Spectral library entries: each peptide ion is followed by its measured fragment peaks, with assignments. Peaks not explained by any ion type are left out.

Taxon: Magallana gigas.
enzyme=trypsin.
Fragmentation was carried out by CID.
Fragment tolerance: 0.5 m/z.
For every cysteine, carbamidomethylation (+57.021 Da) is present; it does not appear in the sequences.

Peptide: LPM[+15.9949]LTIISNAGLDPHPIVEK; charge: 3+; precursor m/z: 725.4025
410.5	857	y7^2
585.4	425	y5
588.4	168	y11^2
688.0	999	y19^3
745.7	367	y14^2
795.7	197	b15^2
798.6	172	b7
802.2	221	y15^2
819.5	745	y7
852.4	329	y16^2
885.6	177	b8
934.7	352	y8
982.8	232	y18^2
1355.7	258	b13
Match confidence: 99%